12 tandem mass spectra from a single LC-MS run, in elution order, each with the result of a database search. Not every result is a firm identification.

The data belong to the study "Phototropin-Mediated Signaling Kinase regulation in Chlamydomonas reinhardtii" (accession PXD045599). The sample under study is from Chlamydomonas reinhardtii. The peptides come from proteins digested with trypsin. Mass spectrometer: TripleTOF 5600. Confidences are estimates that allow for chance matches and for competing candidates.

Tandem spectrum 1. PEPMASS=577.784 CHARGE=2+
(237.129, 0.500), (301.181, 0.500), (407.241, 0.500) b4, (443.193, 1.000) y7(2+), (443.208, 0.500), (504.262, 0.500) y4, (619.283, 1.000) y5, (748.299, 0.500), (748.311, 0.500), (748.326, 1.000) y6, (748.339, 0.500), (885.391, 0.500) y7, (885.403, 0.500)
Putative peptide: LGVHEDSQNR
Estimated probability: 90%
Bonds covered: 4 of 9 | Protein match: Histidine kinase/HSP90-like ATPase domain-containing protein (CHLRE_09g386750v5, A8J1U1) | Taxon: Chlamydomonas reinhardtii | Neutral mass: 1153.553 Da

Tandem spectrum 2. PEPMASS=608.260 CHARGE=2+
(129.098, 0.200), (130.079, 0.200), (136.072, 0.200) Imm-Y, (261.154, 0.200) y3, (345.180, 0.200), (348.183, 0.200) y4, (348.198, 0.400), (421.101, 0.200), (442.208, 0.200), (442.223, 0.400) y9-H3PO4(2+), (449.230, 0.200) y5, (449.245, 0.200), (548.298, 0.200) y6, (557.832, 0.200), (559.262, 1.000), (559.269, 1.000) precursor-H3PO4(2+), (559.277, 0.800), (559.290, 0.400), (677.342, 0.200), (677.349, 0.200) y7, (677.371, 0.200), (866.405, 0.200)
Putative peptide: AYS(+79.97)HEVTSGGK
Estimated probability: 95%
Other possibilities: AY(+79.97)SHEVTSGGK, 5%
Too few site-determining ions to place the modification firmly.
Bonds covered: 5 of 10 | Protein match: Uncharacterized protein (CHLRE_10g455500v5, A8I0F0) | Taxon: Chlamydomonas reinhardtii | Neutral mass: 1214.505 Da

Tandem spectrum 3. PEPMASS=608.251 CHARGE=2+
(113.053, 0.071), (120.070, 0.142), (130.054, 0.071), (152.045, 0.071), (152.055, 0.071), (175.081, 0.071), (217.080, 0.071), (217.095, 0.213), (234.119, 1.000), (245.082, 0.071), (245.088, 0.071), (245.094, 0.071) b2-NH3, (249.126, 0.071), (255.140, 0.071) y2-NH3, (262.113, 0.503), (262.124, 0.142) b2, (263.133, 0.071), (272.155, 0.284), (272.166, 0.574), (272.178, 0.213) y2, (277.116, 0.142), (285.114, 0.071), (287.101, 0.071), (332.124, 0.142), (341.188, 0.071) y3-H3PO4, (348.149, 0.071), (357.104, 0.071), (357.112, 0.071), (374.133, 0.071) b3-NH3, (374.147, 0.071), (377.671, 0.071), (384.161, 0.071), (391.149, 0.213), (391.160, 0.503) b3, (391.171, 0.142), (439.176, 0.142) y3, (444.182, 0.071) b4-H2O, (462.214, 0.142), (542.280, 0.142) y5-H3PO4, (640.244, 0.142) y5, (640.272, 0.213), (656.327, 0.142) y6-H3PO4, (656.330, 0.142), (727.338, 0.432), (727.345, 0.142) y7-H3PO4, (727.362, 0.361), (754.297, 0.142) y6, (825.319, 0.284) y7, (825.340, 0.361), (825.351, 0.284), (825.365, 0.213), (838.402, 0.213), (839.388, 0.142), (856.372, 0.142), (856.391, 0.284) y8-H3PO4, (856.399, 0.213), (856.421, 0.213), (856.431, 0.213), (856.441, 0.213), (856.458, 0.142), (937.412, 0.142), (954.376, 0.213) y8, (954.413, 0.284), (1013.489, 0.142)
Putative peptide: NFEANSNS(+79.97)PR
Estimated probability: 95%
Bonds covered: 6 of 9 | Protein match: Uncharacterized protein (CHLRE_12g548900v5, A0A2K3D6B3) | Taxon: Chlamydomonas reinhardtii | Neutral mass: 1214.487 Da

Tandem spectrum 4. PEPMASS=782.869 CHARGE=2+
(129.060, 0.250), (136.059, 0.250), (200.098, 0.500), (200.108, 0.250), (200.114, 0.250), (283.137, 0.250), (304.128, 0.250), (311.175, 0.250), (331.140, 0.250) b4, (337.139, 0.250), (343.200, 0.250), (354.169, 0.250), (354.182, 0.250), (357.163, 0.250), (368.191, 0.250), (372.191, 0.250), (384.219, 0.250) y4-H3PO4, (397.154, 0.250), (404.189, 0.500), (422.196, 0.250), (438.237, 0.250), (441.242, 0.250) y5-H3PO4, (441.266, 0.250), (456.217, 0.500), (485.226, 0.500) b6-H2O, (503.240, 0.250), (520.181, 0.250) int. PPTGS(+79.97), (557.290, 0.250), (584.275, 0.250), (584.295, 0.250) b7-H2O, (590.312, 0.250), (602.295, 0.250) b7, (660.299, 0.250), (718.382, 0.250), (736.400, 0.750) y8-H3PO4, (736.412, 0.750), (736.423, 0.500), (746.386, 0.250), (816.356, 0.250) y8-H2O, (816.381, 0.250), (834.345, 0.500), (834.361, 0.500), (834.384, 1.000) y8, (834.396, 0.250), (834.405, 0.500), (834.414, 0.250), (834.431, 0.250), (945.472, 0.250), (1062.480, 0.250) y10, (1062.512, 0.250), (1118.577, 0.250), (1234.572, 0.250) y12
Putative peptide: GAAMTAVEPPTGS(+79.97)PAK
Estimated probability: 85%
Bonds covered: 4 of 15 | Protein match: Flagellar associated protein (CHLRE_11g467531v5, A0A2K3D764) | Taxon: Chlamydomonas reinhardtii | Neutral mass: 1563.723 Da

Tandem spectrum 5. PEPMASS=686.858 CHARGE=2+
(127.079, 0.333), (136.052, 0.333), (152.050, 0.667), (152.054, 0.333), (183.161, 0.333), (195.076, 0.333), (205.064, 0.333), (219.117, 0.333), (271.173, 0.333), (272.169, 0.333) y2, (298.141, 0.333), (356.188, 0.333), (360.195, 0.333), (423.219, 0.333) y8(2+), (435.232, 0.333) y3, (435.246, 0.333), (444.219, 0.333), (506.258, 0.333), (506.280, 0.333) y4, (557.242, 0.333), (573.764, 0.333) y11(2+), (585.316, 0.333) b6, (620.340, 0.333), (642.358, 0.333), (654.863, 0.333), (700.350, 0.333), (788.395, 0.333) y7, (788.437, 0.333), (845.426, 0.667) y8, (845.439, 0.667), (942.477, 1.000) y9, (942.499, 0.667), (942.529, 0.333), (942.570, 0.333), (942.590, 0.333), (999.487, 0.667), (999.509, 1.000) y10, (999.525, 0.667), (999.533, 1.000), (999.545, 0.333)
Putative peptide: LLM(+15.99)GPGPANAYPR
Estimated probability: 99%
Bonds covered: 8 of 12 | Protein match: alanine--glyoxylate transaminase (CHLRE_06g294650v5, A8JFJ2) | Taxon: Chlamydomonas reinhardtii | Neutral mass: 1371.701 Da

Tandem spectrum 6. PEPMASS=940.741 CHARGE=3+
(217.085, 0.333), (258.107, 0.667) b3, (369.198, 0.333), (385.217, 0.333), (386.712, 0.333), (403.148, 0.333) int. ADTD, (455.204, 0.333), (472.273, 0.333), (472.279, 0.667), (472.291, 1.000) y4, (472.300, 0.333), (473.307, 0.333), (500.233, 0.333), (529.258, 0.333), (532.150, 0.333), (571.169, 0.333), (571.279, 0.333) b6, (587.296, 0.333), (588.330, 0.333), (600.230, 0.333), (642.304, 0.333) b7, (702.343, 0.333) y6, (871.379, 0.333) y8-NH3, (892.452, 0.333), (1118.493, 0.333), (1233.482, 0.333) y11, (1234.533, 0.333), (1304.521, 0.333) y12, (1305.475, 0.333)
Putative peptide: AADAELAQSAADTDADADDDDADDSPLR
Estimated probability: 90%
Bonds covered: 7 of 27 | Protein match: Uncharacterized protein (CHLRE_02g099800v5, A0A2K3E286) | Taxon: Chlamydomonas reinhardtii | Neutral mass: 2819.201 Da

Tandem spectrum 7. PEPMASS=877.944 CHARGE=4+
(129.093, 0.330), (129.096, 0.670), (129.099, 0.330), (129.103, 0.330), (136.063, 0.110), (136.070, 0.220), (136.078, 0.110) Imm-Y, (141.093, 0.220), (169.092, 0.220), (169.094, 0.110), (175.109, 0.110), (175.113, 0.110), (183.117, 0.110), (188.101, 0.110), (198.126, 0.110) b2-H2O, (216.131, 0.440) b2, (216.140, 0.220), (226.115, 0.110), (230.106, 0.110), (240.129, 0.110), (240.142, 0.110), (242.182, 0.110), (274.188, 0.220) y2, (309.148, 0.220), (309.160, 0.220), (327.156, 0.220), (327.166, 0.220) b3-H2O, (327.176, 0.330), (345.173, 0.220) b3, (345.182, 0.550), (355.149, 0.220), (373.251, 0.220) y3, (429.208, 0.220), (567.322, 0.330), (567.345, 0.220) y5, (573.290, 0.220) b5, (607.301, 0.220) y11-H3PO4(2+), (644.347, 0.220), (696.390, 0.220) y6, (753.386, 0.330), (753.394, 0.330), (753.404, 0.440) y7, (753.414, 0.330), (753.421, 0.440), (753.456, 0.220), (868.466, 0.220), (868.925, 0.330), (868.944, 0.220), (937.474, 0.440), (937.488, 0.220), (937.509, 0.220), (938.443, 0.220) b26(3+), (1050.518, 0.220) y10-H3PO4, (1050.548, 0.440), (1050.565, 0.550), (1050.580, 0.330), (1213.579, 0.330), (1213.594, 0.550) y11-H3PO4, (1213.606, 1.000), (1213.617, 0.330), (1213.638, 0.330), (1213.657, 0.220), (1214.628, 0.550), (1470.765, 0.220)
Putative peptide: SKEVEALLKDQVESSEPAGTVYLS(+79.97)DGEGHVVR
Estimated probability: 90%
Bonds covered: 8 of 31 | Protein match: Uncharacterized protein (CHLRE_01g004400v5, A8JG05) | Taxon: Chlamydomonas reinhardtii | Neutral mass: 3507.747 Da

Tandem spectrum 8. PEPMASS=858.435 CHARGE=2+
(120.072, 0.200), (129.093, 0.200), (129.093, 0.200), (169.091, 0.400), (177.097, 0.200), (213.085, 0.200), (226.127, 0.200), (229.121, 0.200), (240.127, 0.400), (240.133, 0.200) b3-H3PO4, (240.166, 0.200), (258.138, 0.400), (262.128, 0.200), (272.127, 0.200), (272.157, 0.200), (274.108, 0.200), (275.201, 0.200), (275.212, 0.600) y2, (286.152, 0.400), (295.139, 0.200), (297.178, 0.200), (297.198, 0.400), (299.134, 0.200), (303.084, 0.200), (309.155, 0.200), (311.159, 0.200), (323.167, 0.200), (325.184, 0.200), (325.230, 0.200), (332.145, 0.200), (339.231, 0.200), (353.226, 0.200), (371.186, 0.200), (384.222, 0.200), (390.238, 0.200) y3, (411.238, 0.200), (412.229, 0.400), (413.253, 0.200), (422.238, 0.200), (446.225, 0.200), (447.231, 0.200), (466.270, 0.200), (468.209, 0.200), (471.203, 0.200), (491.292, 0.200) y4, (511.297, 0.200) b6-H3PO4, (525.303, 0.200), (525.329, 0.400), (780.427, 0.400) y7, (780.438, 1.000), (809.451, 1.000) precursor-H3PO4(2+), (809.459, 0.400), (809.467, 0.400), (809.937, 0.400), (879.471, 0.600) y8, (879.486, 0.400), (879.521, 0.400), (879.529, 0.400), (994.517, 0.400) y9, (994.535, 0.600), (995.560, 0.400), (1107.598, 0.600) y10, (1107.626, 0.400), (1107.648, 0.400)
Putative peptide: VS(+79.97)AASLLDVSTTTDKK
Estimated probability: 45%
Other possibilities: VSAAS(+79.97)LLDVSTTTDKK, 45%
Too few site-determining ions to place the modification firmly.
Protein match: Oxygen-evolving enhancer protein 2, chloroplastic (PSBP, P11471) | Taxon: Chlamydomonas reinhardtii | Neutral mass: 1714.855 Da

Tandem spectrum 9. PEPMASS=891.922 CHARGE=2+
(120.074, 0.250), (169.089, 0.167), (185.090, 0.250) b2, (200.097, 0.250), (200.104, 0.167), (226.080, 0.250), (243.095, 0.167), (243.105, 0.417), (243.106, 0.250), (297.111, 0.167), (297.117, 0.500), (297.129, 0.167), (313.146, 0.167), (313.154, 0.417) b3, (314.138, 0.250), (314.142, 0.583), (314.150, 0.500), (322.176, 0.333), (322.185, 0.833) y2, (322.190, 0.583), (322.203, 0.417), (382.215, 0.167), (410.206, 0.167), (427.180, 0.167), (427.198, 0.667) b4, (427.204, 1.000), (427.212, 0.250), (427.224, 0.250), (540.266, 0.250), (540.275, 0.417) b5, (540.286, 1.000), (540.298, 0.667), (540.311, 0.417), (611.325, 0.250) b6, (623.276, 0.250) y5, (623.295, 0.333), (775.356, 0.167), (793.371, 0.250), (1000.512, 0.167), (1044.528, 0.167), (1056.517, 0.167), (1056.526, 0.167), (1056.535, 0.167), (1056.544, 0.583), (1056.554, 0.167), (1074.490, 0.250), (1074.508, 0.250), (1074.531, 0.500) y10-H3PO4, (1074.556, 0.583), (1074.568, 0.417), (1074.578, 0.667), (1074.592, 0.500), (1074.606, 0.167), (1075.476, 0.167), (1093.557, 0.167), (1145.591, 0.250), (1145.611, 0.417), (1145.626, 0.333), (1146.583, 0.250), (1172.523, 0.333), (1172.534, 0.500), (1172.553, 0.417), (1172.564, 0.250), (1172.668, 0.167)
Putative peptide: (+42.01)-AAQNLAPALS(+79.97)TGEDFR
Estimated probability: 70%
Other possibilities: (+42.01)-AAQNLAPALST(+79.97)GEDFR, 20%
Too few site-determining ions to place the modification firmly.
Protein match: ribose-phosphate diphosphokinase (CHLRE_09g394550v5, A0A2K3DD97) | Taxon: Chlamydomonas reinhardtii | Neutral mass: 1781.829 Da

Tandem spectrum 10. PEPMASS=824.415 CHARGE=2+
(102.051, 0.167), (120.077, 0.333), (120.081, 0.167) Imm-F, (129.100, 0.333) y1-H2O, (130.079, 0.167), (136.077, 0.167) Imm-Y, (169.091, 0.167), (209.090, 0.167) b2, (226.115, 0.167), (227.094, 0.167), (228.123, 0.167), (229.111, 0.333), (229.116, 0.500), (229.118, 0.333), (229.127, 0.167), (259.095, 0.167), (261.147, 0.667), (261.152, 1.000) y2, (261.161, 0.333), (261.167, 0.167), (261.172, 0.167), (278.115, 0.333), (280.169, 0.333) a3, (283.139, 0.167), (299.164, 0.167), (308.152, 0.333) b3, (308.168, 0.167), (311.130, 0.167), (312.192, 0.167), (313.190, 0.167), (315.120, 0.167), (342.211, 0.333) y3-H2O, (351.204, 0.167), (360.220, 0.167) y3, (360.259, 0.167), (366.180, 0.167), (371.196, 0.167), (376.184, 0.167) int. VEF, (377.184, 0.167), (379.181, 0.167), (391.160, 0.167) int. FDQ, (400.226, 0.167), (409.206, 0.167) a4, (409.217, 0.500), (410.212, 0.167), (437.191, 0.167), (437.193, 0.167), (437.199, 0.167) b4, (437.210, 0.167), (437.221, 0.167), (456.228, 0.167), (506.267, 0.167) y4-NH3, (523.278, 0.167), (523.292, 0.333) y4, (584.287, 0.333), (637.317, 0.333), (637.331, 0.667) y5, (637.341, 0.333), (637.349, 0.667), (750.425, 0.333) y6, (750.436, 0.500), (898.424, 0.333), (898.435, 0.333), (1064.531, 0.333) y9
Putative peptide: (-17.03)-QPVEFDQAINYVNK
Estimated probability: 99%
Bonds covered: 9 of 13 | Protein match: Histone deacetylase interacting domain-containing protein (CHLRE_03g180800v5, A0A2K3DXQ9) | Taxon: Chlamydomonas reinhardtii | Neutral mass: 1646.815 Da

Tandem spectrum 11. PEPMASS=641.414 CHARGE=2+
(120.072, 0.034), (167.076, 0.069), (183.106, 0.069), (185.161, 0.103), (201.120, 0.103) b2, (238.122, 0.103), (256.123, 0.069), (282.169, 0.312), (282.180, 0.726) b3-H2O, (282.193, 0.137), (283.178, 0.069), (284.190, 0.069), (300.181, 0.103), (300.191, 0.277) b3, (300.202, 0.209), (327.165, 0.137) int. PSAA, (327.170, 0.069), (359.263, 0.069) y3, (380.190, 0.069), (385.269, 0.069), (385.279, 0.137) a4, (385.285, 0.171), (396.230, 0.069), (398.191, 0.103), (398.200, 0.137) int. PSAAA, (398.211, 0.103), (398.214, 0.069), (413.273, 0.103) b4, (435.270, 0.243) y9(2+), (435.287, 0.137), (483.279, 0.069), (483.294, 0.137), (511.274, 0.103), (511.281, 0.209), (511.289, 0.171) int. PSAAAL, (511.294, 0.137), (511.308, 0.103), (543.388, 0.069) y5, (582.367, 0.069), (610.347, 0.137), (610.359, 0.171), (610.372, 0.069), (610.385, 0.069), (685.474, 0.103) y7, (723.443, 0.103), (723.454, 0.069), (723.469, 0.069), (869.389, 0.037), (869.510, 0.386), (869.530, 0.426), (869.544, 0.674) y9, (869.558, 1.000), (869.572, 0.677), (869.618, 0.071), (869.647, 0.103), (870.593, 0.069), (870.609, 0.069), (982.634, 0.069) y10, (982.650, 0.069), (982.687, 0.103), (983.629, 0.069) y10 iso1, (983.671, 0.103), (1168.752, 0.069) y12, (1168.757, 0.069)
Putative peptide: ISVIPSAAALVIK
Estimated probability: 99%
Bonds covered: 7 of 12 | Neutral mass: 1280.813 Da

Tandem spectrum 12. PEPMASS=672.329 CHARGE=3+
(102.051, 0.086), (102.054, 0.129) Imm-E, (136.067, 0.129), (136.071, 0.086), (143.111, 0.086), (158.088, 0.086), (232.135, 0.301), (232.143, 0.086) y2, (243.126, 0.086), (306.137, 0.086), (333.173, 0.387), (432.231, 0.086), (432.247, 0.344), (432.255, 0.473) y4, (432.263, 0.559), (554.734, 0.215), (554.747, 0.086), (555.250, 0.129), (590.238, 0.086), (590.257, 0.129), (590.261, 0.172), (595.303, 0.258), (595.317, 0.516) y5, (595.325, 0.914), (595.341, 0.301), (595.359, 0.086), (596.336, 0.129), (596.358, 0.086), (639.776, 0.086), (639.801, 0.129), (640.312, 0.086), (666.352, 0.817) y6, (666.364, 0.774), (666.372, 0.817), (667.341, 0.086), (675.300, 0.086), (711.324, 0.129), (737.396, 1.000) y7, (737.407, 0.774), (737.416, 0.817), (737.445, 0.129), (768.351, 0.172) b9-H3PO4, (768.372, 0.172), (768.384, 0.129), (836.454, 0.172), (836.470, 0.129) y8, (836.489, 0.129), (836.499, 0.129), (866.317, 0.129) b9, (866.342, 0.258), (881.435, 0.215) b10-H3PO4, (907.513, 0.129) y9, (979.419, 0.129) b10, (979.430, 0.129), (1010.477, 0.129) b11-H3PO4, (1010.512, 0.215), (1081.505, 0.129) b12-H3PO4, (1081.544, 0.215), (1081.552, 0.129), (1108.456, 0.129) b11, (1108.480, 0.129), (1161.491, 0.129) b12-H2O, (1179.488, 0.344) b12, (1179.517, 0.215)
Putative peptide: GLGGET(+79.97)EAALEAVAAYVTGR
Estimated probability: 90%
Bonds covered: 9 of 19 | Protein match: Uncharacterized protein (CHLRE_12g485900v5, A0A2K3D2F3) | Taxon: Chlamydomonas reinhardtii | Neutral mass: 2013.965 Da